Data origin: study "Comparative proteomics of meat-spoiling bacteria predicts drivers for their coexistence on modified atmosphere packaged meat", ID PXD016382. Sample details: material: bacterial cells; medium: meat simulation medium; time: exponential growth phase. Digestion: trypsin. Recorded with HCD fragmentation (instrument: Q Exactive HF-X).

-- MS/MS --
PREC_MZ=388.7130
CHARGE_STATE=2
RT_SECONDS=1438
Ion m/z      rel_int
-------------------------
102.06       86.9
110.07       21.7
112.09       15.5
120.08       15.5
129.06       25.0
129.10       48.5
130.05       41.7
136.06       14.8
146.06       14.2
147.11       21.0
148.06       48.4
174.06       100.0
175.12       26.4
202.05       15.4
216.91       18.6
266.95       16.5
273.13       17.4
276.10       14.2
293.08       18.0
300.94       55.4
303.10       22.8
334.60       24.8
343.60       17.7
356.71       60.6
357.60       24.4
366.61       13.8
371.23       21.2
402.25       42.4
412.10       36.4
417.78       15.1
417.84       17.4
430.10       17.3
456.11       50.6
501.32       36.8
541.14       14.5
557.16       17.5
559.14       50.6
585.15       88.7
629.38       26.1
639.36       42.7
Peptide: M(ox)GAVINR
Confidence in the match: 0.65
Other possibilities: none close
Measured neutral mass: 775.411 Da
Peak identities: 112.09 (immonium R-NH3), 175.12 (y1), 276.10 (b3), 356.71 (prec-CH4SO^2), 402.25 (y3), 501.32 (y4), 629.38 (y6)